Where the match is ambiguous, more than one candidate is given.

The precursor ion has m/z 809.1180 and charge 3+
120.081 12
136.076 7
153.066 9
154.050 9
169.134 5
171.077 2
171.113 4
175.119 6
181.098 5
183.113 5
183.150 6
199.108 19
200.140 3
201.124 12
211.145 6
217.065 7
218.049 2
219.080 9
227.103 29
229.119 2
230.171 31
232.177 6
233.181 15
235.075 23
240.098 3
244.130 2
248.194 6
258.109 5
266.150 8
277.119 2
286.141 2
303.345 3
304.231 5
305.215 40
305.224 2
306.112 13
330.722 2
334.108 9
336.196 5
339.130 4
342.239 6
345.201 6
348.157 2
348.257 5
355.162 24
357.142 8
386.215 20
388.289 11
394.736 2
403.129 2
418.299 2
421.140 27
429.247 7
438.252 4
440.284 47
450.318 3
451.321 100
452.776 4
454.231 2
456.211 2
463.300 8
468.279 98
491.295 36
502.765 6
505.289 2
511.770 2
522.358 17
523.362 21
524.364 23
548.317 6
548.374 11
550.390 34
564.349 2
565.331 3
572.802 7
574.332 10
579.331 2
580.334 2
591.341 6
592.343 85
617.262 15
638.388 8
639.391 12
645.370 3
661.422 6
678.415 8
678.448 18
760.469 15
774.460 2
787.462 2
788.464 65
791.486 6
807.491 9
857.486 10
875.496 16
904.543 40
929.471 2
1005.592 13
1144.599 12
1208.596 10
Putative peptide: (tmtpro)-WTPVSM(ox)ADLVTPEQVK(tmtpro)
Estimated probability: 99%
Formula: C97[13C]14H179N21[15N]4O32S
Error: +4.2 ppm
Bond coverage: 11 of 15
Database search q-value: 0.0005
From protein: Cyclin-G-associated kinase (Gak, P97874)
Ions assigned:
mz,ion
451.32,y1
550.39,y2
678.45,y3
807.49,y4
904.54,y5
452.78,y5++
1005.59,y6
491.30,b1
592.34,b2
788.46,b4
875.50,b5
1208.60,b8
661.42,y3-NH3
574.33,b2-H2O
857.49,b5-H2O
1144.60,b8-CH4SO
463.30,a1
564.35,a2
760.47,a4
306.11,SM(ox)A internal
334.11,M(ox)AD internal
355.16,PEQ internal
421.14,SM(ox)AD internal
454.23,PEQV internal
456.21,TPEQ internal
617.26,PVSM(ox)AD internal
305.22,whole tag

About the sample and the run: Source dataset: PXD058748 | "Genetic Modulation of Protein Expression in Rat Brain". Sample source (organism): Rattus norvegicus. Sample conditions: material: whole brain. Proteolysis was carried out with trypsin. Recorded with HCD fragmentation (instrument: Orbitrap Fusion).